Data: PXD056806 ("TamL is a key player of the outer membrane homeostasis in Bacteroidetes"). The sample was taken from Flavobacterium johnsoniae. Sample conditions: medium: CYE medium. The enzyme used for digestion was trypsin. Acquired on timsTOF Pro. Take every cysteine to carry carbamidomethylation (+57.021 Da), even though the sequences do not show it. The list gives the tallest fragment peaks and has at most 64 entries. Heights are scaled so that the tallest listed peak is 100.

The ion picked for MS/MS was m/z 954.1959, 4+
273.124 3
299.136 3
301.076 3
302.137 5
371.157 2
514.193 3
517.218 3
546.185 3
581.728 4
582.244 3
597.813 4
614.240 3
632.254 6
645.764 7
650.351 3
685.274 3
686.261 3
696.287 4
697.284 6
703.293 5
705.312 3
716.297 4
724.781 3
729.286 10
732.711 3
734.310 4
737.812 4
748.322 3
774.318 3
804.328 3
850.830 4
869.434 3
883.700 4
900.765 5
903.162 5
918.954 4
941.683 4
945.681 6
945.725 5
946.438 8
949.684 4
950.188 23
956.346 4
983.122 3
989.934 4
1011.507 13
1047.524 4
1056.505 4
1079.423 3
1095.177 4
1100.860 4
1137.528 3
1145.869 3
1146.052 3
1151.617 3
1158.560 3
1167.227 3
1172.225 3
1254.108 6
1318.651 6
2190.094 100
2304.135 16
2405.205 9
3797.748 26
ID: TAESQDANFDTQTTNPANAVNSVIYNDYIHESRK (confidence 0.90)
Mods: none
Chemical formula: C161H245N47O61
Explained intensity: 45%
Bond coverage: 12 of 33
Neutral mass: 3812.754 Da
Assigned peaks:
mz,ion
2190.094,y(19)
2304.135,y(20)
1011.507,y(17) 2+
2405.205,y(21)
632.254,b(6)
302.137,b(3)
703.293,b(7)
918.954,y(15) 2+
949.684,precursor-H2O 4+
1047.524,y(8)
685.274,b(7)-H2O
686.261,b(7)-NH3
517.218,b(5)
1079.423,b(10)
869.434,y(14) 2+
614.240,b(6)-H2O
371.157,b(4)-H2O